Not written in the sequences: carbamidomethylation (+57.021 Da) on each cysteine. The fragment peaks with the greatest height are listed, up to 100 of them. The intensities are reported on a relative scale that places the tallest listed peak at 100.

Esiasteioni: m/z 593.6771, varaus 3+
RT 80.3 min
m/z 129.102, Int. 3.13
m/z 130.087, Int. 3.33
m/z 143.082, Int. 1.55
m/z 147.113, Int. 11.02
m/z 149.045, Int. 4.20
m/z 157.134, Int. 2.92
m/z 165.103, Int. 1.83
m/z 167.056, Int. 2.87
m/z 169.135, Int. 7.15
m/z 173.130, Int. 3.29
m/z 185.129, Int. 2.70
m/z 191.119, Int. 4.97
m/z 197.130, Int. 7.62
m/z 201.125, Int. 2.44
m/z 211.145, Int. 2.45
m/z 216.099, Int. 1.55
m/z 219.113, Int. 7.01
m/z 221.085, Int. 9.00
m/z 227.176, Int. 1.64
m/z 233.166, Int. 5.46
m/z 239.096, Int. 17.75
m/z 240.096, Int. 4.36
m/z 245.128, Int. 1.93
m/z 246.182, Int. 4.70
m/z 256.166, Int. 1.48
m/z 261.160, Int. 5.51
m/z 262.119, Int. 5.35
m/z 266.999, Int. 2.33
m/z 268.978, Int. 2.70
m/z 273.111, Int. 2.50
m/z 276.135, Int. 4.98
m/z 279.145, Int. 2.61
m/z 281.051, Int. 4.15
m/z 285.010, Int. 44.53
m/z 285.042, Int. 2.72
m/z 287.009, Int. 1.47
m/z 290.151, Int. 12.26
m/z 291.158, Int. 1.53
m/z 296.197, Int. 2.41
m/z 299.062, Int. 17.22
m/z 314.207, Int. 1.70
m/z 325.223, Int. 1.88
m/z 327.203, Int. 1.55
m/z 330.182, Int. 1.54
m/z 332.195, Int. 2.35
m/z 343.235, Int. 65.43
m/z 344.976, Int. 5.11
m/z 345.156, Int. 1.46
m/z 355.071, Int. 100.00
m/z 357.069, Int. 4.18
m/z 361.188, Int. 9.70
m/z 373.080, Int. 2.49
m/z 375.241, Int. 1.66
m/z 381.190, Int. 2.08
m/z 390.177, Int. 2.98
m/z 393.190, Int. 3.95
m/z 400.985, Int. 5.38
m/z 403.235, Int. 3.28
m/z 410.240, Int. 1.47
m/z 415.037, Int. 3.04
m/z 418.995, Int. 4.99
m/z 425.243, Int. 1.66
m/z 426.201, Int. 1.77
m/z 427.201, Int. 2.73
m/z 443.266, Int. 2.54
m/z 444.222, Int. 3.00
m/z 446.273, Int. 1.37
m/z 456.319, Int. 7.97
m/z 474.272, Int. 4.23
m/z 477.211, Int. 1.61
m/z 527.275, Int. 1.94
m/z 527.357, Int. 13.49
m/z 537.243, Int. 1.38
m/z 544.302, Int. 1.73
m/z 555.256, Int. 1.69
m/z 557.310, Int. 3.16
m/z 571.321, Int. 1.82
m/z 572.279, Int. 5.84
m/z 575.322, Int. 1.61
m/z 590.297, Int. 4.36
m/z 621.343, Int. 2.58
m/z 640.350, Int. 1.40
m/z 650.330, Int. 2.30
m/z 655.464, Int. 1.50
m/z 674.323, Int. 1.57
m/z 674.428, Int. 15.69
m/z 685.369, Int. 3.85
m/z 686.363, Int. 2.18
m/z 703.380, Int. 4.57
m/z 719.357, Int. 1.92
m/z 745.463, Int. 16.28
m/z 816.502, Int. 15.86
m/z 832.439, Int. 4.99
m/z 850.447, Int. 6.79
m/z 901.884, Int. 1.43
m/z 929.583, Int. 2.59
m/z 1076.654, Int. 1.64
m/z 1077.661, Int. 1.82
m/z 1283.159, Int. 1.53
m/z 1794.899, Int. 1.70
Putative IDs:
1. GGFQSIIFLAAFAIPVK - 0.99
Chemical formula: C88H135N19O20; Monoisotopic mass: 1778.0131 Da; Mass error: -2.0 ppm; Cleavages seen: 14 of 16; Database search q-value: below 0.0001; Precursor neutral mass: 1778.009 Da
Labelled peaks: y_1-H2O at 129.10, y_1-NH3 at 130.09, y_1 at 147.11, y_2 at 246.18, internal-LAA at 256.17, b_3 at 262.12, internal-AAF at 290.15, internal-SII-H2O at 296.20, internal-SII at 314.21, y_3-H2O at 325.22, internal-FLA at 332.20, y_3 at 343.24, internal-AAFA at 361.19, b_4 at 390.18, internal-FLAA at 403.24, y_4 at 456.32, b_5 at 477.21, y_5 at 527.36, b_6-H2O at 572.28, b_6 at 590.30, y_6 at 674.43, b_7-H2O at 685.37, b_7 at 703.38, y_7 at 745.46, y_8 at 816.50, b_8-H2O at 832.44, b_8 at 850.45, y_9 at 929.58, y_10 at 1076.65, y_10 M+1 at 1077.66

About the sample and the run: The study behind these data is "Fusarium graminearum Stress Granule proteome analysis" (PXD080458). The biological material was derived from Fusarium graminearum. Sample conditions: extract: stress granule-enriched fraction. The peptides result from digestion with trypsin. Data acquired on Q Exactive.